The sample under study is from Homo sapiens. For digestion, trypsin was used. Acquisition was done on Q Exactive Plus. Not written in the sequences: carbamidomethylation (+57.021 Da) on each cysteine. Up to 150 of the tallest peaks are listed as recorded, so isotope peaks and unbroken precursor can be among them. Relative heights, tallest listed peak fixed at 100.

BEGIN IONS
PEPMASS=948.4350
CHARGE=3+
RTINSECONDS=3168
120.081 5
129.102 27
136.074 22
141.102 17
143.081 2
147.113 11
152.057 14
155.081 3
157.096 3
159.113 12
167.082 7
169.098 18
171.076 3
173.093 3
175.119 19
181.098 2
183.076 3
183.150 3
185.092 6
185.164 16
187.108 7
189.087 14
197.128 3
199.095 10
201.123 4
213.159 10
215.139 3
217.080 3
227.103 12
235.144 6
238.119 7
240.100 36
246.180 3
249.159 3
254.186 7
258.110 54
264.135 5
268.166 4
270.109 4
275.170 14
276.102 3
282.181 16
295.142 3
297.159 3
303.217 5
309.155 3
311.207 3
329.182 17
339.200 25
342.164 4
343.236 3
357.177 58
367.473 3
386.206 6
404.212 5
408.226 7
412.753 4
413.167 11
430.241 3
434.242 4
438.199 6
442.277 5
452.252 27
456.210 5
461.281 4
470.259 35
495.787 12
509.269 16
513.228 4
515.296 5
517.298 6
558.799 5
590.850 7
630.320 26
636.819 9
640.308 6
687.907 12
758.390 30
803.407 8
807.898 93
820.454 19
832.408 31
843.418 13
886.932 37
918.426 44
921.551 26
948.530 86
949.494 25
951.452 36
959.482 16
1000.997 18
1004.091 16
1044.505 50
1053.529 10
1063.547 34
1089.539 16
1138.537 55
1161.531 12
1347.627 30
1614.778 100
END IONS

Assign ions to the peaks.
147.113 y(1), 275.170 y(2), 404.212 y(3), 517.298 y(4), 832.408 y(7), 1089.539 y(9), 1347.627 y(11), 1614.778 y(14), 807.898 y(14)(2+), 843.418 y(15)(2+), 886.932 y(16)(2+), 951.452 y(17)(2+), 1000.997 y(18)(2+), 1044.505 y(19)(2+), 1138.537 y(21)(2+), 189.087 b(2), 129.102 y(1)-H2O, 386.206 y(3)-H2O, 171.076 b(2)-H2O, 258.110 b(3)-H3PO4, 357.177 b(4)-H3PO4, 470.259 b(5)-H3PO4, 141.102 internal AP-CO, 159.113 internal SV-CO, 169.098 internal AP, 185.164 internal VL-CO, 187.108 internal SV, 213.159 internal VL, 217.080 internal ES, 268.166 internal PAV, 276.102 internal GMS, 339.200 internal APAV

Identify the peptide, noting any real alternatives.
TSS[Phospho]VLGMSVESAPAVEEEKGEELEQK
Est. probability: 90%
Other candidates: T[Phospho]SSVLGMSVESAPAVEEEKGEELEQK (5%)
The doubt is over which residue is modified.